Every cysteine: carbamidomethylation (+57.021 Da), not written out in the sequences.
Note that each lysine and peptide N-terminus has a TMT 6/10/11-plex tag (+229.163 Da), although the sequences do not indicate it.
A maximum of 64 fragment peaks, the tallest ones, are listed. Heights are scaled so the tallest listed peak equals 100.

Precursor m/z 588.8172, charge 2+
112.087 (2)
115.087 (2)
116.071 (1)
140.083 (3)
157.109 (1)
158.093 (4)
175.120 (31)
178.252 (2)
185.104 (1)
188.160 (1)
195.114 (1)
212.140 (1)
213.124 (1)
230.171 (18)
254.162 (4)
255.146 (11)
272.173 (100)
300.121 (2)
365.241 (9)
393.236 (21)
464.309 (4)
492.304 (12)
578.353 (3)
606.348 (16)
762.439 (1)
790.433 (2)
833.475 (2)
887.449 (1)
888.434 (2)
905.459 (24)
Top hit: YVNPSDPR - very strong
Molecular formula: C49[13C]4H82N13[15N]O16; Precursor mass error: +5.2 ppm; Intensity explained: 94%; Backbone bonds with an ion: 6 of 7; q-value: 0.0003; Source protein: D-lactate dehydrogenase (cytochrome) (Dhaf_3228, B8G1J4); Measured neutral mass: 1175.620 Da
Labelled peaks: 175.12 y1; 272.17 y2; 393.24 b1; 492.30 b2; 606.35 b3; 790.43 b5; 905.46 b6; 157.11 y1-H2O; 158.09 y1-NH3; 254.16 y2-H2O; 255.15 y2-NH3; 887.45 b6-H2O; 888.43 b6-NH3; 365.24 a1; 464.31 a2; 578.35 a3; 762.44 a5; 300.12 PSD internal; 112.09 imm R-NH3; 230.17 tag ion

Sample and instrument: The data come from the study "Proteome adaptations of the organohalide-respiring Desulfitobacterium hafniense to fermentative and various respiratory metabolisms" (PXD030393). Taxon: Desulfitobacterium hafniense DCB-2. Conditions of this sample: strain: DCB-2; material: cells; extract: OFF-Gel peptide fraction; fraction: 06. Digestion of the proteins employed trypsin. Tandem mass spectra were obtained on Orbitrap Fusion Lumos by means of HCD fragmentation.